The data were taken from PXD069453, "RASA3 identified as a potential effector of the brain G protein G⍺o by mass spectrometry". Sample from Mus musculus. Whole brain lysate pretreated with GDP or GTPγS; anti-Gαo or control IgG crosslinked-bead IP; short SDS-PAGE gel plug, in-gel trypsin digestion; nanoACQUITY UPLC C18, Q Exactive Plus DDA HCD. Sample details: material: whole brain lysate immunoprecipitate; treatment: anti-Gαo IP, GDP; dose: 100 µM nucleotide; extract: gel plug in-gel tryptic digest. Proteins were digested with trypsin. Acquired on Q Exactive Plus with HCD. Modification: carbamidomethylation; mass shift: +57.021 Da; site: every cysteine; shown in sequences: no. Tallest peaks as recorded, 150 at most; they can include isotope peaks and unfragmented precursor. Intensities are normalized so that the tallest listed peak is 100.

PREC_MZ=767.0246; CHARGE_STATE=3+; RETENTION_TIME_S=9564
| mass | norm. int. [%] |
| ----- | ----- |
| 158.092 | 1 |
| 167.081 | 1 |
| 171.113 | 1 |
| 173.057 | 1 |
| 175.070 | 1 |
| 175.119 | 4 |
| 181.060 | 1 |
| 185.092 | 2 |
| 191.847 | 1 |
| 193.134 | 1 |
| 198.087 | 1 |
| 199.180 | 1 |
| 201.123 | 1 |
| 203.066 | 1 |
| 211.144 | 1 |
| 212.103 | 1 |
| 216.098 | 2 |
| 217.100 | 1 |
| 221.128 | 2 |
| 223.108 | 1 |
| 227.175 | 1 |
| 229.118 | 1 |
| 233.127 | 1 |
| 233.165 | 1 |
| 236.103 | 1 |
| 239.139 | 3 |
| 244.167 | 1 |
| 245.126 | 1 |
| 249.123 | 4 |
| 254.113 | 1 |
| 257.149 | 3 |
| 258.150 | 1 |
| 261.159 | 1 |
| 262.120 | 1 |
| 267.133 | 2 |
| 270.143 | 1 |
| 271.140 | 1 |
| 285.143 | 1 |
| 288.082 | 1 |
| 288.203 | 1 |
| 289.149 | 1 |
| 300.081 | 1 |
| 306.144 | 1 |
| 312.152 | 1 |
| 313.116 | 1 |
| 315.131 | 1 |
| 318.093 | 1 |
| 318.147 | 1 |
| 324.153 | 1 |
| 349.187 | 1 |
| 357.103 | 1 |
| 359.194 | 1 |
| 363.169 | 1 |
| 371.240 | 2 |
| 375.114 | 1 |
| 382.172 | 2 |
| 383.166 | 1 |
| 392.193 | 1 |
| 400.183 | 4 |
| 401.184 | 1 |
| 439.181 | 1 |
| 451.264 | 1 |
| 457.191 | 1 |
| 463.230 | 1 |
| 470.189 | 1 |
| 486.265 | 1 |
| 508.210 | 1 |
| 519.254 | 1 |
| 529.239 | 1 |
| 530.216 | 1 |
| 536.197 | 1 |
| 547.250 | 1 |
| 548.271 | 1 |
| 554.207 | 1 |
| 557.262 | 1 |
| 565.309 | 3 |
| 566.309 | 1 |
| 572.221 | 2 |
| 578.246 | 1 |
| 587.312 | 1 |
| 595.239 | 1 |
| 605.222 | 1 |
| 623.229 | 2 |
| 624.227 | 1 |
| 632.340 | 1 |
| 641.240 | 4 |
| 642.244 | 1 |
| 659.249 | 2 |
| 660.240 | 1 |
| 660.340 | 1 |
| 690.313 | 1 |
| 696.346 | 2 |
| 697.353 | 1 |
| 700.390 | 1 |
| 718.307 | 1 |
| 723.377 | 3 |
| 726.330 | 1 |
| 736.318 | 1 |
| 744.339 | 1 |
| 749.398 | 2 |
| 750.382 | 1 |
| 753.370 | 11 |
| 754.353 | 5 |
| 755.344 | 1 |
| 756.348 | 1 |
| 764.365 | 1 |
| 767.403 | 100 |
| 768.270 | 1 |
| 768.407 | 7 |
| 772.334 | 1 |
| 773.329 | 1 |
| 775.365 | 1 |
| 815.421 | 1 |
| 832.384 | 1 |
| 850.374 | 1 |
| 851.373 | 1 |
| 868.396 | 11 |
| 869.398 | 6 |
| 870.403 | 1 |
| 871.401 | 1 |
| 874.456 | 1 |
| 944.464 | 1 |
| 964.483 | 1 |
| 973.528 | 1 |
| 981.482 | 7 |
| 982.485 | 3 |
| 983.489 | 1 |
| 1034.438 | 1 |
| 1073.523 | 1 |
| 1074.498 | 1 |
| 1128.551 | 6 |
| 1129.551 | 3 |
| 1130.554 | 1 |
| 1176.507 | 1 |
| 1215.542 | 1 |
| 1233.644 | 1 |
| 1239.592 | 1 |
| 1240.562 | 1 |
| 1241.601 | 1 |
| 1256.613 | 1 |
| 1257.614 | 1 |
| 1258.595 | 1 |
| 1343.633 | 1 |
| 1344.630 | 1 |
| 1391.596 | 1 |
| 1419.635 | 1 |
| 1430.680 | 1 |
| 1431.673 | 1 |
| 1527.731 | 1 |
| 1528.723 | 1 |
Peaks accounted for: 158.092 (y1-NH3), 167.081 (internal-PS-H2O), 171.113 (internal-LG), 173.057 (internal-GD), 175.070 (internal-SS), 175.119 (y1), 185.092 (internal-PS), 198.087 (internal-SQ-H2O), 201.123 (internal-SL), 203.066 (internal-DS), 211.144 (internal-LP), 216.098 (internal-SQ), 217.100 (internal-SQ M+1), 229.118 (internal-LD), 233.165 (internal-FL-CO), 257.149 (a2), 258.150 (a2 M+1), 261.159 (internal-FL), 267.133 (b2-H2O), 285.143 (b2), 288.082 (internal-GDD), 288.203 (y2), 300.081 (internal-DDS-H2O), 318.093 (internal-DDS), 324.153 (b3-H2O), 375.114 (internal-GDDS), 400.183 (internal-PSSQ), 401.184 (internal-PSSQ M+1), 439.181 (b4-H2O), 451.264 (y3), 457.191 (b4), 547.250 (internal-PSSQF), 554.207 (b5-H2O), 565.309 (y4), 566.309 (y4 M+1), 572.221 (b5), 641.240 (b6-H2O), 642.244 (b6-H2O M+1), 659.249 (b6), 696.346 (y5), 697.353 (y5 M+1), 744.339 (a7), 753.370 (y6), 764.365 (y13++), 772.334 (b7), 850.374 (y7-H2O), 851.373 (b8-H2O), 868.396 (y7), 869.398 (y7 M+1), 870.403 (y7 M+2), 871.401 (y7 M+3), 981.482 (y8), 982.485 (y8 M+1), 983.489 (y8 M+2), 1128.551 (y9), 1129.551 (y9 M+1), 1130.554 (y9 M+2), 1239.592 (y10-NH3), 1256.613 (y10), 1257.614 (y10 M+1), 1343.633 (y11), 1430.680 (y12), 1431.673 (y12 M+1), 1527.731 (y13), 1528.723 (y13 M+1)
Best hit: (+42.01)-ELGDDSLPSSQFLDGMNYLR
How sure: 80%
Other candidates: nothing close
Observed mass: 2298.052 Da